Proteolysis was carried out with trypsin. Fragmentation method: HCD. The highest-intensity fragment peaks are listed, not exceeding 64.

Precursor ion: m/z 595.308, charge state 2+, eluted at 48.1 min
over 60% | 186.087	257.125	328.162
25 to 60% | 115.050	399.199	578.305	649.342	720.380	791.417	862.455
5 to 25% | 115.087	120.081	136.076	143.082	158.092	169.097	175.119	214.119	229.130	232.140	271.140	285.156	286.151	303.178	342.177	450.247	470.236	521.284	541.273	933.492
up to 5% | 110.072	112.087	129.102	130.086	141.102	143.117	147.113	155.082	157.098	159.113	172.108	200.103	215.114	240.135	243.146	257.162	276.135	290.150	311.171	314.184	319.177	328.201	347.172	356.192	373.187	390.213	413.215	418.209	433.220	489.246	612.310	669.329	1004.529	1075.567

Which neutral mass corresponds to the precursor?
First m/z − 1.00728, then × 2: 1188.601 Da.

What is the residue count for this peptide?
It contains 14 residues.

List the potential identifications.
(carb)-AAAAAAAAGAFAGR 0.99

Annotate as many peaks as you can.
y1 (175.119), y2 (232.140), y3 (303.178), y4 (450.247), y5 (521.284), y6 (578.305), y7 (649.342), y8 (720.380), y9 (791.417), y10 (862.455), y11 (933.492), y12 (1004.529), y13 (1075.567), b1 (115.050), b2 (186.087), b3 (257.125), b4 (328.162), b5 (399.199), b6 (470.236), b7 (541.273), b8 (612.310), b9 (669.329), y2-17 (215.114), y3-17 (286.151), y4-17 (433.220), a2 (158.092), a3 (229.130), internal AA-28 (115.087), internal AA (143.082), internal AAG (200.103), internal AAA (214.119), internal AAAG (271.140), internal GAF (276.135), internal AAAA (285.156), internal AFA (290.150), internal AGAF (347.172), imm R-17 (112.087), imm F (120.081)

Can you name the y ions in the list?
y1, y2, y3, y4, y5, y6, y7, y8, y9, y10, y11, y12 and y13.

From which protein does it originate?
Solute carrier family 15 member 4 (SLC15A4, Q8N697), residues 20 to 33.